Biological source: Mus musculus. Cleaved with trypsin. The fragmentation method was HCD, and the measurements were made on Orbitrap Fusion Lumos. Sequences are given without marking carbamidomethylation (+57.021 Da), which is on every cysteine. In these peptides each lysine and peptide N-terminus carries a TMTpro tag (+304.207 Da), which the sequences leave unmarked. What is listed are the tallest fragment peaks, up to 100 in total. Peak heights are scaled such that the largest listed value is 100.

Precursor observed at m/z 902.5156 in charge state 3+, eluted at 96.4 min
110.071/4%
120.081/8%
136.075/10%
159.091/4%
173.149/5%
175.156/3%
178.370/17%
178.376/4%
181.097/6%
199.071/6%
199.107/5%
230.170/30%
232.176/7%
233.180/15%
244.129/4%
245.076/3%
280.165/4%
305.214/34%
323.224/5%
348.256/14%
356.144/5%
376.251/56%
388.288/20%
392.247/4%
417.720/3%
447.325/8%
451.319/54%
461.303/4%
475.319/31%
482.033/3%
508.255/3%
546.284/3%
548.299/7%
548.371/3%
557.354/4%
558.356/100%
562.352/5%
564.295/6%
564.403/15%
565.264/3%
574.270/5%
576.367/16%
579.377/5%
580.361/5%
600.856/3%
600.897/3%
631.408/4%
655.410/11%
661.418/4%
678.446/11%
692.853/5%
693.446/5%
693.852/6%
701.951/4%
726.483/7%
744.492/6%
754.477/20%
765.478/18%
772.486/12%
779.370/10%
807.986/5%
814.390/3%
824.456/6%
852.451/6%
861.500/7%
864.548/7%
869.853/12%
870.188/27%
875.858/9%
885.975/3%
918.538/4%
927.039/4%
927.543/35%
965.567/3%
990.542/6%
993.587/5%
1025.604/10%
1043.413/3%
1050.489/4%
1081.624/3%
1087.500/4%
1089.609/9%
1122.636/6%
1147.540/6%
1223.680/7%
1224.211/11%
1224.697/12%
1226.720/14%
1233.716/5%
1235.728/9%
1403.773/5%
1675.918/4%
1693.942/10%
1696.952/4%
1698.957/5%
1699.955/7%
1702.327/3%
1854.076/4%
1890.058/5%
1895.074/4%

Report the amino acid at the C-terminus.
Lysine (K).

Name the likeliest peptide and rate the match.
AVT(ph)PVPTKTEEVSNLK
Assignment confidence: near certain, 99%

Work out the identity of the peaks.
558.36 is b3-H3PO4, 376.25 is b1, 451.32 is y1, 927.54 is y11 2+, 305.21 is tag ion, 475.32 is b2, 870.19 is prec-H3PO4 3+ isotope, 754.48 is b5-H3PO4, 765.48 is y4, 564.40 is y2, 348.26 is a1, 869.85 is prec-H3PO4 3+, 655.41 is b4-H3PO4, 678.45 is y3, 1025.60 is y13 2+, 447.33 is a2, 1223.68 is y8, 864.55 is y5, 861.50 is PTKTE internal, 990.54 is PTKTEE internal, 824.46 is a5, 1122.64 is y7, 852.45 is b5, 181.10 is PT-H2O internal, 199.11 is PT internal, 993.59 is y6, 807.99 is b10-H3PO4 2+, 631.41 is PTK internal, 918.54 is y11-H2O 2+, 1854.08 is y11, 661.42 is y3-NH3, 965.57 is b13-H3PO4 2+